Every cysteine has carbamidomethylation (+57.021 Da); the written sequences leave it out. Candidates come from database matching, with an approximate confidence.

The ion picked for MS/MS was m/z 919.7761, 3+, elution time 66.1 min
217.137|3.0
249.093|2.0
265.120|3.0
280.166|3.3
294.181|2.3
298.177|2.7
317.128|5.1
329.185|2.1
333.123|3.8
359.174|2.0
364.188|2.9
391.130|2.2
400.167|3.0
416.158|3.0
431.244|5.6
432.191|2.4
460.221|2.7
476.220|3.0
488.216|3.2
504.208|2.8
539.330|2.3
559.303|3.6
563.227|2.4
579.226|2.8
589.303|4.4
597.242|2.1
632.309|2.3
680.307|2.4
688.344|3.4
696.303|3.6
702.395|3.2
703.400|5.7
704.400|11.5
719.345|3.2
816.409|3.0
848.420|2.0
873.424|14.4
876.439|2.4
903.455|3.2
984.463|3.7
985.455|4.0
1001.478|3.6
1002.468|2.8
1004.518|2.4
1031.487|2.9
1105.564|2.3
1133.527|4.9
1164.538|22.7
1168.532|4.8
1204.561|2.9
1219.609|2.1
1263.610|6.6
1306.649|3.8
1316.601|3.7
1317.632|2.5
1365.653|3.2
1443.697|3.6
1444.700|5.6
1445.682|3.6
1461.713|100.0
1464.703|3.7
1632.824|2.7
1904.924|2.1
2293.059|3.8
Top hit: NAM[+15.9949]TYVIMADGIPTVYQGQEQHFK
Estimated probability: 65%
Other possibilities: NAMTYVIM[+15.9949]ADGIPTVYQGQEQHFK, 30%
The peaks do not settle the modification site.
Protein match: alpha-amylase (SMACR_03618, A0A8S9A1M9)
Taxon: Sordaria macrospora
Identified fragments for the leading candidate:
y(12)	1461.713
y(9)	1164.538
y(7)	873.424
y(10)	1263.610
y(3)	431.244
y(12)-NH3	1444.700
b(3)	333.123
y(8)-NH3	984.463
y(12)-H2O	1443.697
y(8)	1001.478
b(6)	696.303
y(4)	559.303
y(5)	688.344
internal PTV-H2O	280.166
internal TY	265.120
y(6)	816.409
b(4)-H2O	416.158
internal TYV	364.188
b(5)-H2O	579.226
internal PTV	298.177
y(10)++	632.309
y(2)	294.181
b(5)	597.242
internal M[+15.9949]T	249.093

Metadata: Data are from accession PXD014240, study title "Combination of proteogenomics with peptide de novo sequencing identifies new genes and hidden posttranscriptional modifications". The sample comes from Sordaria macrospora. Sample conditions: strain: R19027 (wild type); genotype: wild type; genome: PRJNA391581; material: mycelium; time: 7 days; medium: BMM liquid medium; method: trypsin digestion, pH 8. Proteins were cut into peptides with trypsin.